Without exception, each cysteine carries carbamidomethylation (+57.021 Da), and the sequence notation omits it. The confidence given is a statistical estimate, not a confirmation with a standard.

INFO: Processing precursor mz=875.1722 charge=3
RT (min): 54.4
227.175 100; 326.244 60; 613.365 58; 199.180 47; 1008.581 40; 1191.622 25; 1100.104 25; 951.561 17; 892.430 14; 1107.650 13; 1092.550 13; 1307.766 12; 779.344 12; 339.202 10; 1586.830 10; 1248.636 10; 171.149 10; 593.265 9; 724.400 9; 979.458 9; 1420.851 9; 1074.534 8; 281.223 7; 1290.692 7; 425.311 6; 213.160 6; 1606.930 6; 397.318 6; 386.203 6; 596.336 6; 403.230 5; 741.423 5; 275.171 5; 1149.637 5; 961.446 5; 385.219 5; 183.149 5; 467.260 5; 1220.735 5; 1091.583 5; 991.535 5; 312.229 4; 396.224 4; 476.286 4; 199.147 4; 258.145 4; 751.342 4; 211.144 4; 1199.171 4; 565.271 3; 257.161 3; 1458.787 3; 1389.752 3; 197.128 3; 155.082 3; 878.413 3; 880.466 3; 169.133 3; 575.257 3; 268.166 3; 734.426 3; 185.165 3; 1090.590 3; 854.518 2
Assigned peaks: 275.171 -> y2, 403.230 -> y3, 613.365 -> y5, 741.423 -> y6, 951.561 -> y8, 476.286 -> y8²⁺, 1008.581 -> y9, 1107.650 -> y10, 1220.735 -> y11, 1307.766 -> y12, 1420.851 -> y13, 1606.930 -> y14, 1100.104 -> y20²⁺, 1149.637 -> y21²⁺, 1199.171 -> y22²⁺, 227.175 -> b2, 326.244 -> b3, 425.311 -> b4, 257.161 -> y2-H2O, 258.145 -> y2-NH3, 385.219 -> y3-H2O, 386.203 -> y3-NH3, 596.336 -> y5-NH3, 724.400 -> y6-NH3, 1091.583 -> y20-NH3²⁺, 199.180 -> a2, 397.318 -> a4, 155.082 -> int. GP, 169.133 -> int. VP-CO, 183.149 -> int. PL-CO, 185.165 -> int. LV-CO, 197.128 -> int. VP, 211.144 -> int. PL, 213.160 -> int. LV, 268.166 -> int. GPL, 312.229 -> int. LVV, 339.202 -> int. PLQ, 396.224 -> int. GPLQ, 467.260 -> int. QPLQ, 593.265 -> int. PVDGSH
Putative peptide: LLVVPVDGSHWLSLVGPLQPLQQK 0.99
Modifications: none
Calculated mass: 2622.4897 Da
Error: +1.9 ppm
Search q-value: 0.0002
Precursor neutral mass: 2622.495 Da
Residues whose order the peaks leave open: P5-H10, P17-L18, P20-L21, Q23-K24

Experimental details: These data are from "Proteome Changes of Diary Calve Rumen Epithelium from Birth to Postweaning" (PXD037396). The origin of the sample is Bos taurus. Digested with trypsin. Data were collected with HCD fragmentation on Q Exactive HF.